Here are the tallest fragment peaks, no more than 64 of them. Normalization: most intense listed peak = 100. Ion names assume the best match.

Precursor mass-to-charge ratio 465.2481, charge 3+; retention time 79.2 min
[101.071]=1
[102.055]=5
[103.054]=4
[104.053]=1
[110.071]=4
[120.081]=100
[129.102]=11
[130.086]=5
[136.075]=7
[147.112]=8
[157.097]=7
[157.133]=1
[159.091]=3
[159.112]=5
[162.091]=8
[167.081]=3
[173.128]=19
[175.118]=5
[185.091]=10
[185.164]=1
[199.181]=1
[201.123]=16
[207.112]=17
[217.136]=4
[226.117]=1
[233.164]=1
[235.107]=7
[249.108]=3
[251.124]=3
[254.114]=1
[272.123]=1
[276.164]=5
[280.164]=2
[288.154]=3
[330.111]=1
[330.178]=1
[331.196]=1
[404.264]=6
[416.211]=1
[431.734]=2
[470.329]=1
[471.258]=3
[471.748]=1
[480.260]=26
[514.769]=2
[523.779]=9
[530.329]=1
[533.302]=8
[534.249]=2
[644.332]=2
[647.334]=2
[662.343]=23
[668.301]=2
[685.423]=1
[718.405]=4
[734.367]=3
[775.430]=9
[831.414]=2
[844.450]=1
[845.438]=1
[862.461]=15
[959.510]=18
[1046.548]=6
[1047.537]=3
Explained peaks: {"imm(E)": 102.055, "imm(F)": 120.081, "y(1)-H2O": 129.102, "y(1)-NH3": 130.086, "y(1)": 147.112, "internal-SP-CO": 157.097, "internal-SP-H2O": 167.081, "internal-SL-CO": 173.128, "internal-SP": 185.091, "internal-SL": 201.123, "a(2)": 207.112, "b(2)": 235.107, "internal-SPS-H2O": 254.114, "internal-SPS": 272.123, "internal-SLS": 288.154, "b(3)-H2O": 330.178, "y(3)": 404.264, "y(7) 2+": 431.734, "y(8)-H2O 2+": 471.258, "y(8)-NH3 2+": 471.748, "y(8) 2+": 480.260, "y(9)-H2O 2+": 514.769, "y(9) 2+": 523.779, "y(4)": 533.302, "y(5)-H2O": 644.332, "y(5)": 662.343, "y(6)": 775.430, "y(7)-H2O": 844.450, "y(7)-NH3": 845.438, "y(7)": 862.461, "y(8)": 959.510, "y(9)": 1046.548}
Possible sequences:
  FSLSPSIEETRK (confidence 99%)
PTMs: none | Elemental formula: C61H100N16O21 | Precursor mass error: -1.7 ppm | Explained intensity: 80% | Bonds covered: 9 of 11 | Stretches of unproven order: F1-S2, T10-R11

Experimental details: Organism of origin: Saccharomyces cerevisiae. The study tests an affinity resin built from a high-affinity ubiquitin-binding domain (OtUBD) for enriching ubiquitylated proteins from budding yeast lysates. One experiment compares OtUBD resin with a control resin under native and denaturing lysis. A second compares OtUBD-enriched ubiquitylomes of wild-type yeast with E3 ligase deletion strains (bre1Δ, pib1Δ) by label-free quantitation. The protein sample was treated with trypsin for digestion. Measurements were performed with Q Exactive as the instrument.